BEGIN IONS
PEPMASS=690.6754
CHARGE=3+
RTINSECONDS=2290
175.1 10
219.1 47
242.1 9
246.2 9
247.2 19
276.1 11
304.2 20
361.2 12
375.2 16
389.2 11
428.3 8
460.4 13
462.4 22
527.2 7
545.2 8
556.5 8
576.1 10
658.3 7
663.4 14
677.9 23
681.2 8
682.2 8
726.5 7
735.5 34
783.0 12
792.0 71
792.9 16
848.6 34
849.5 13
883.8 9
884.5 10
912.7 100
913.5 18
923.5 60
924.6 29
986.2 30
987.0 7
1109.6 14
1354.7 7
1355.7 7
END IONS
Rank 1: VFGAILDSGTGEPYSSEGKR
Confidence in the match: 99%
Next best: -
PTMs: none | Molecular formula: C90H140N24O32 | Precursor mass error: -1.1 ppm | Share of listed intensity explained: 78% | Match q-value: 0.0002 | Species: Ruminiclostridium cellulolyticum | Residues whose order the peaks leave open: S8-T10, P13-Y14, S15-K19
Peak annotations:
m/z 175.1: y(1)
m/z 663.4: y(6)
m/z 923.5: y(8)
m/z 462.4: y(8)²⁺
m/z 527.2: y(9)²⁺
m/z 1109.6: y(10)
m/z 1354.7: y(13)
m/z 677.9: y(13)²⁺
m/z 735.5: y(14)²⁺
m/z 792.0: y(15)²⁺
m/z 848.6: y(16)²⁺
m/z 883.8: y(17)²⁺
m/z 912.7: y(18)²⁺
m/z 986.2: y(19)²⁺
m/z 247.2: b(2)
m/z 304.2: b(3)
m/z 375.2: b(4)
m/z 726.5: y(14)-H2O²⁺
m/z 219.1: a(2)
m/z 276.1: a(3)
m/z 460.4: a(5)
m/z 924.6: y(8) M+1
m/z 1355.7: y(13) M+1

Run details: Experimental condition: organism: Ruminiclostridium cellulolyticum + Desulfovibrio vulgaris + Methanospirillum hungatei + Methanosaeta concilii; strain: H10 + Hildenborough + JF-1 + GP6; material: cells (quad-culture cell pellet); medium: modified VM medium with 10 g/L cellulose. Enzyme used for proteolysis: trypsin. Instrument = LTQ Orbitrap Elite; fragmentation = HCD. Fragments were measured at unit resolution, so match them within 0.5 m/z.